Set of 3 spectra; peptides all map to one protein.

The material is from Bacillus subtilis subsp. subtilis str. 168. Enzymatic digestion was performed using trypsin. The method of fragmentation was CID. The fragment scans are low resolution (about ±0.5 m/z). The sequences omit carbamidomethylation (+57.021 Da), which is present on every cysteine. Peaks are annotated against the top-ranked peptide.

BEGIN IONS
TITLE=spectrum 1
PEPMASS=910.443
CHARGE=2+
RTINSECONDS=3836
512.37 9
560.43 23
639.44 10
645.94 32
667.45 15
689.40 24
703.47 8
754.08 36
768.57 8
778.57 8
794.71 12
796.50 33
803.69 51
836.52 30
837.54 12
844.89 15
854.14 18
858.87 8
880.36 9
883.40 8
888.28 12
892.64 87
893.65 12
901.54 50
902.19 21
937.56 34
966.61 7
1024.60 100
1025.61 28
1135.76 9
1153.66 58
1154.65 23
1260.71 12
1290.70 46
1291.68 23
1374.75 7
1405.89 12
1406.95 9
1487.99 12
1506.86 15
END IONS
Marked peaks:
y(5)	560.43
y(6)	689.40
y(7)	836.52
y(8)	937.56
y(9)	1024.60
y(10)	1153.66
y(11)	1290.70
y(11)++	645.94
y(12)	1405.89
y(12)++	703.47
y(13)	1506.86
y(13)++	754.08
y(14)++	803.69
y(15)++	854.14
b(6)	667.45
b(7)	796.50
b(8)	883.40
b(11)	1260.71
b(12)	1374.75
y(14)-H2O++	794.71
b(5)-H2O	512.37
b(7)-H2O	778.57
b(9)-H2O	966.61
a(6)	639.44
a(7)	768.57
precursor-H2O++	901.54
y(7) 13C	837.54
y(9) 13C	1025.61
y(10) 13C	1154.65
y(11) 13C	1291.68
y(12) 13C	1406.95
Top candidate: ITVTDHESTFENIGTR
Estimated probability: 0.99

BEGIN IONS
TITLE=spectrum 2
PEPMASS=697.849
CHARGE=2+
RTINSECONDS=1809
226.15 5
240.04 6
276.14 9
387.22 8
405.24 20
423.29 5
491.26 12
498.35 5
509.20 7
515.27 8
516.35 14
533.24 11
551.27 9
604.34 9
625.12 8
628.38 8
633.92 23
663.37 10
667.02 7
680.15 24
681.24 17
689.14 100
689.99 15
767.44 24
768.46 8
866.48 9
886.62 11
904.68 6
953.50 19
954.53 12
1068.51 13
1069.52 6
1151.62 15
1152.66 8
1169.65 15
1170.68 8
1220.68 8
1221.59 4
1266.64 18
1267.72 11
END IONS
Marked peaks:
y(4)	491.26
y(5)	604.34
y(6)	767.44
y(7)	866.48
y(8)	953.50
y(9)	1068.51
y(10)	1169.65
y(11)	1266.64
y(11)++	633.92
b(2)	226.15
b(6)	628.38
b(8)	904.68
b(11)	1220.68
y(3)-NH3	387.22
y(10)-H2O	1151.62
precursor-H2O++	689.14
y(6) 13C	768.46
y(8) 13C	954.53
y(9) 13C	1069.52
y(10)-H2O 13C	1152.66
y(10) 13C	1170.68
b(11) 13C	1221.59
y(11) 13C	1267.72
Top candidate: KPTDSVYISNDR
Estimated probability: 0.99

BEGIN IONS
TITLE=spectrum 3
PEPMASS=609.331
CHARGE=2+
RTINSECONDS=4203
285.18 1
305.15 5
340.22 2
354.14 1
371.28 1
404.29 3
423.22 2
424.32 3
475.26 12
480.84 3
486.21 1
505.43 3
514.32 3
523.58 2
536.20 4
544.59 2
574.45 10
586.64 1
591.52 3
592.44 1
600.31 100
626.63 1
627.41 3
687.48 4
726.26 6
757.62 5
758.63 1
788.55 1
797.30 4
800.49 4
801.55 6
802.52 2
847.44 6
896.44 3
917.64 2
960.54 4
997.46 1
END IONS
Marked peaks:
y(3)	305.15
y(4)	404.29
y(5)	475.26
y(6)	574.45
y(7)	687.48
y(8)	847.44
y(8)++	424.32
y(9)	960.54
y(9)++	480.84
b(3)-NH3	354.14
b(4)-NH3	514.32
b(5)-NH3	627.41
b(6)-NH3	726.26
b(7)-NH3	797.30
b(8)-NH3	896.44
precursor-H2O++	600.31
Top candidate: QEICIVAVTGK
Estimated probability: 0.99

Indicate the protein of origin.
5-deoxy-glucuronate isomerase (iolB, P42413).

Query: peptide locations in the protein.
QEICIVAVTGK (53-63), ITVTDHESTFENIGTR (64-79), KPTDSVYISNDR (86-97).

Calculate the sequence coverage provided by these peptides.
Sequence coverage is 14% (39 of 271 residues).